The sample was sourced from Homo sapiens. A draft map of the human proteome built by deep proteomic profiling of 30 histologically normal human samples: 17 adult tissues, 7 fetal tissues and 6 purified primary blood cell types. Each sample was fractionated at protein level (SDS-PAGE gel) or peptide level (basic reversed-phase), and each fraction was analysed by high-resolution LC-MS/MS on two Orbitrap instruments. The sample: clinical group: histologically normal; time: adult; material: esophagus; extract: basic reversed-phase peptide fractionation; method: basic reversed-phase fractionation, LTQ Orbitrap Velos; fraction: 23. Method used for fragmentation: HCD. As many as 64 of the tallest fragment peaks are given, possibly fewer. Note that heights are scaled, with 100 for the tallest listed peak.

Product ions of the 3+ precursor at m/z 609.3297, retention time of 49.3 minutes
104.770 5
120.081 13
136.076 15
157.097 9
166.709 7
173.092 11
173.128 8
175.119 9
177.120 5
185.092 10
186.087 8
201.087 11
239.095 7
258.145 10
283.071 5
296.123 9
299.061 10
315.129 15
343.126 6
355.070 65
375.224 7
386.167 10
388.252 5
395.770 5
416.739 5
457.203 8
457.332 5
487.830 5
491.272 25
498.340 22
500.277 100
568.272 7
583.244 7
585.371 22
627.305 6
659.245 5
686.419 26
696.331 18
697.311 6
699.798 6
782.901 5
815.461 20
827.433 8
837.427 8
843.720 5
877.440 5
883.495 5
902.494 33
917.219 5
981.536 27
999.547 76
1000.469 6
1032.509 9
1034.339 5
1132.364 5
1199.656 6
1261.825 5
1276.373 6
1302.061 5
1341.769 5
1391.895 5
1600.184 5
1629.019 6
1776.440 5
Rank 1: AENAAGLSLPSETSPLIR (confidence 99%)
Matched intensity: 61%
Bonds covered: 12 of 17
From protein: Titin (TTN, Q8WZ42)
Species: Homo sapiens
Order taken from the database: A1-E2, G6-L7, S8-L9, P15-I17
Fragment ions: 157.097 [int PS-CO] | 173.092 [a2] | 175.119 [y1] | 185.092 [int PS] | 186.087 [int NA] | 201.087 [b2] | 258.145 [int GLS] | 315.129 [b3] | 386.167 [b4] | 457.203 [b5] | 491.272 [y9-H2O++] | 498.340 [y4] | 500.277 [y9++] | 585.371 [y5] | 627.305 [b7] | 686.419 [y6] | 696.331 [b8-H2O] | 697.311 [b8-NH3] | 815.461 [y7] | 827.433 [b9] | 902.494 [y8] | 981.536 [y9-H2O] | 999.547 [y9] | 1199.656 [y11]